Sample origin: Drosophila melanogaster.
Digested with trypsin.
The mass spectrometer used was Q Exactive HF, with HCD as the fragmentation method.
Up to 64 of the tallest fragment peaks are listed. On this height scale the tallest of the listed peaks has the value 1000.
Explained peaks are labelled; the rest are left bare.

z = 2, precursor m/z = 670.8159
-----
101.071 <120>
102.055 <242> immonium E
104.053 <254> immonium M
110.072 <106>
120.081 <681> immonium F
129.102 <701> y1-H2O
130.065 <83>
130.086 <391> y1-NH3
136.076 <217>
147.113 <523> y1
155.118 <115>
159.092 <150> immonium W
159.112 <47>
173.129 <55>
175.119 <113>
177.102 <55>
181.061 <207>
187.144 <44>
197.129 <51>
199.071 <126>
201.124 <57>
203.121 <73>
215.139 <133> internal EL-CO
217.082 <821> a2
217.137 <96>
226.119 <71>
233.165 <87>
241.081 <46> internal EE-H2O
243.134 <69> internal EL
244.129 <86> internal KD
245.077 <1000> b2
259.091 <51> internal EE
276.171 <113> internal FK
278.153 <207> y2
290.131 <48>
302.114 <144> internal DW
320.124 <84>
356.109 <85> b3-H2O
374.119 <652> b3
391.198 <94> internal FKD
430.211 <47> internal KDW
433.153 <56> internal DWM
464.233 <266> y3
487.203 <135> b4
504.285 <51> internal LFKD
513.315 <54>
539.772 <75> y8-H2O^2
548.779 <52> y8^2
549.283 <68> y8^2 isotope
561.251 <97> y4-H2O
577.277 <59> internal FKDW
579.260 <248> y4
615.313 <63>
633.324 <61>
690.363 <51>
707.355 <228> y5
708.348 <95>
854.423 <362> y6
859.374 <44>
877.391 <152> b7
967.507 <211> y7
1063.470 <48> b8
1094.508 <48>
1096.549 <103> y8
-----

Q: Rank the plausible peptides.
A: DEELFKDWMK, probability 99%

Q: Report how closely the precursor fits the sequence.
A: The expected m/z is 670.8132, making the error +4.0 ppm.

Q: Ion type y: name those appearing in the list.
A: y1, y2, y3, y4, y5, y6, y7 and y8.